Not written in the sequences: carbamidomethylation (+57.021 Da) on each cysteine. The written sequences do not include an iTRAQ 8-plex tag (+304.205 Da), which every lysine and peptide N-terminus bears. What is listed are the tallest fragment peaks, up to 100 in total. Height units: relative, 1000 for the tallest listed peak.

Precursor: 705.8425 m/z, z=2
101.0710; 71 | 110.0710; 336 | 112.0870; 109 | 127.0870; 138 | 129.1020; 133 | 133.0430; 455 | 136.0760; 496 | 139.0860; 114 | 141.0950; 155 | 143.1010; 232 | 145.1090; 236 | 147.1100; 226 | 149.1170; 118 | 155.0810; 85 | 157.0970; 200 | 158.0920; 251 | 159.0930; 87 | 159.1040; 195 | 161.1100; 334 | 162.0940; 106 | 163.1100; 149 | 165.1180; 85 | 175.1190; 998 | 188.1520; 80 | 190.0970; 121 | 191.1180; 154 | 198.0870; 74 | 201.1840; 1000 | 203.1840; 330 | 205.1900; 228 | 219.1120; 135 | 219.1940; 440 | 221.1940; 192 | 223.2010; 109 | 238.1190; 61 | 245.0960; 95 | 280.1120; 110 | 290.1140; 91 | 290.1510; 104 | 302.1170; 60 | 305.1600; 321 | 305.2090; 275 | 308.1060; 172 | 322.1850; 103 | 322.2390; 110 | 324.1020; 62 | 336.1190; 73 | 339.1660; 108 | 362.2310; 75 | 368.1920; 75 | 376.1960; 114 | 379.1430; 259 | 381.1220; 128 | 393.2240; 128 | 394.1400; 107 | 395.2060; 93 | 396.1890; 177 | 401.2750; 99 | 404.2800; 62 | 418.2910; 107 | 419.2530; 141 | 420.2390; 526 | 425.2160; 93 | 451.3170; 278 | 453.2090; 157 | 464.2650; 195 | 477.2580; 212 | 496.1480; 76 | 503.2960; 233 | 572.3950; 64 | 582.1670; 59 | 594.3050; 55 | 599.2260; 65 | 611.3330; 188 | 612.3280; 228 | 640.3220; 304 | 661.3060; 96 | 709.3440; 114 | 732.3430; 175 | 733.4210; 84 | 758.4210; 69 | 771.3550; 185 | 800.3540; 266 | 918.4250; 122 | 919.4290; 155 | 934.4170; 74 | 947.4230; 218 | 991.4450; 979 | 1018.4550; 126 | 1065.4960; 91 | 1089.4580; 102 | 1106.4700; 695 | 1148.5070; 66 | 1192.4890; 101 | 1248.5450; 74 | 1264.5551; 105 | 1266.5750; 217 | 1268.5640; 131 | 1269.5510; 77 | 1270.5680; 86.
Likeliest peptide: DGYCFAAFR
Assignment confidence: very strong
PTMs: only the fixed ones; Elemental formula: C57[13C]7H91N16[15N]O17S; Calculated mass: 1409.6705 Da; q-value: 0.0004; From protein: Fungal lipase-type domain-containing protein (PHATRDRAFT_47650, B7G4E7); Residues: 1072-1080; Taxon: Phaeodactylum tricornutum; Measured neutral mass: 1409.670 Da
Peak annotations:
175.1190 y1
322.1850 y2
393.2240 y3
464.2650 y4
611.3330 y5
771.3550 y6
934.4170 y7
991.4450 y8
420.2390 b1
477.2580 b2
640.3220 b3
800.3540 b4
947.4230 b5
1018.4550 b6
158.0920 y1-NH3
305.1600 y2-NH3
376.1960 y3-NH3
594.3050 y5-NH3
612.3280 a3
919.4290 a5
290.1510 int FAA
379.1430 int CFA
381.1220 int GYC
112.0870 imm R-NH3
133.0430 imm C(cam)
136.0760 imm Y

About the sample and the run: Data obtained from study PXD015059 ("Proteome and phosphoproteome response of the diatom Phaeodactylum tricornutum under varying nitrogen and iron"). The sample was obtained from Phaeodactylum tricornutum. Experimental condition: material: cells. The peptides come from proteins digested with trypsin. Run on LTQ Orbitrap Velos.